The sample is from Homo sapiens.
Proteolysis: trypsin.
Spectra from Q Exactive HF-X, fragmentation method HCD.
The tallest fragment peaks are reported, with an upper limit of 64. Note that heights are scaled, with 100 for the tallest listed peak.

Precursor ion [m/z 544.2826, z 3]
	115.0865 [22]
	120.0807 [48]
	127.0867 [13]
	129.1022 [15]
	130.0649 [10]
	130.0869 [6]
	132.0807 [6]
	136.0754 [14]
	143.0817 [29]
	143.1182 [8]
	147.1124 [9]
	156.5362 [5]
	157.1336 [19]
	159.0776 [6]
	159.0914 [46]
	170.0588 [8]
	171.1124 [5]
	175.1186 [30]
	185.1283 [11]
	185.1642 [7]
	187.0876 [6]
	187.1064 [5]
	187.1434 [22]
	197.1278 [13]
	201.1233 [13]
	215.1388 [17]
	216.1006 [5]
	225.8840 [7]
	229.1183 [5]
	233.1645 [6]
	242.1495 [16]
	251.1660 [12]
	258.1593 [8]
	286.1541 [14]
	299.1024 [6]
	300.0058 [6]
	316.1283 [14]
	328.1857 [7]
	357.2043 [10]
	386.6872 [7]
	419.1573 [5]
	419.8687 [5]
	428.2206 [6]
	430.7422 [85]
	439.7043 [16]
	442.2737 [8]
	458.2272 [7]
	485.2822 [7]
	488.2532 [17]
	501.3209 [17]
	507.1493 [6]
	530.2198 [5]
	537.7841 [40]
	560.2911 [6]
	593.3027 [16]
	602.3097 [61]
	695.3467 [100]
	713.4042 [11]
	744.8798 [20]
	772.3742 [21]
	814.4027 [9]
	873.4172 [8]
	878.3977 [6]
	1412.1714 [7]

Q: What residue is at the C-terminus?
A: Arginine (R)

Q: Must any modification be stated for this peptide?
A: Negative.

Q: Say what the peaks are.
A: a_2 = 115.0865; F immonium = 120.0807; b_2 = 143.0817; int AV-CO = 143.1182; W immonium = 159.0914; int AV = 171.1124; y_1 = 175.1186; int EV-CO = 201.1233; int EV = 229.1183; b_3 = 242.1495; y_4²⁺ = 251.1660; int VW-CO = 258.1593; int VW = 286.1541; int WE = 316.1283; y_6²⁺ = 357.2043; y_7²⁺ = 430.7422; y_8²⁺ = 488.2532; y_4 = 501.3209; int WEVD = 530.2198; y_9²⁺ = 537.7841; y_10-H2O²⁺ = 593.3027; y_10²⁺ = 602.3097; y_11²⁺ = 695.3467; y_6 = 713.4042; y_12²⁺ = 744.8798

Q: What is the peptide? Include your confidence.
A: AAVWEVDFPDVARR
ID confidence: very strong, 99%

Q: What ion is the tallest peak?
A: The peak at m/z 695.3467 is the ion y_11²⁺, which here means the last 11 residues (WEVDFPDVARR), charge 2+.